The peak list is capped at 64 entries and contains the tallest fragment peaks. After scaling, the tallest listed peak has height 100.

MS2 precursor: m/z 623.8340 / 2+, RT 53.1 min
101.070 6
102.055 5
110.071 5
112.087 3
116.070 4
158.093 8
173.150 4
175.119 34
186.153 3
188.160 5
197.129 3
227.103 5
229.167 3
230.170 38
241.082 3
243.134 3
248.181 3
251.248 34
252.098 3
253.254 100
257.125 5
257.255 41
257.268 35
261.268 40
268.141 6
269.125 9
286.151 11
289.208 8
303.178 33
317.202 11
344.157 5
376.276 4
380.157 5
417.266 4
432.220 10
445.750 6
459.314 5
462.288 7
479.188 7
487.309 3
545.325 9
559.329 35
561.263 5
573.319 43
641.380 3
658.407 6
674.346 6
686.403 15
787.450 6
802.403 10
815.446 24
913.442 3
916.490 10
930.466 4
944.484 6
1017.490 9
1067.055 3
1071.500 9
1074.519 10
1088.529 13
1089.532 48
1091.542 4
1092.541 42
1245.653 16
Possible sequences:
#1 [+229.1629]-SQQLEEQR: 99%
Elemental formula: C48[13C]4H88N15[15N]O19
Calculated mass: 1245.6516 Da
Mass error: +1.5 ppm
Share of listed intensity explained: 37%
Cleavages seen: 7 of 7
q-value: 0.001
Protein match: EGF-like domain-containing protein (MGAL_10B065534, A0A8B6FFI7)
Position in protein: 64-71
Organism: Mytilus galloprovincialis
Precursor neutral mass: 1245.653 Da
Peak annotations:
101.070 → imm Q
102.055 → imm E
112.087 → imm R-NH3
158.093 → y1-NH3
175.119 → y1
230.170 → cleaved tag
286.151 → y2-NH3
289.208 → a1
303.178 → y2
317.202 → b1
417.266 → a2
432.220 → y3
545.325 → a3
561.263 → y4
573.319 → b3
658.407 → a4
674.346 → y5
686.403 → b4
787.450 → a5
802.403 → y6
815.446 → b5
913.442 → y7-NH3
916.490 → a6
930.466 → y7
944.484 → b6

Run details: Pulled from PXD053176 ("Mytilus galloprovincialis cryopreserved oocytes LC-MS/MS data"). The specimen is from Mytilus galloprovincialis. The sample: material: oocytes; multiplexed conditions: seawater control, DMSO 1.5 M, ethylene glycol 1.5 M, each cryoprotectant with flash freezing or monitored slow freezing; fraction: 1. For digestion, trypsin was used. For these measurements the instrument was LTQ Orbitrap Elite.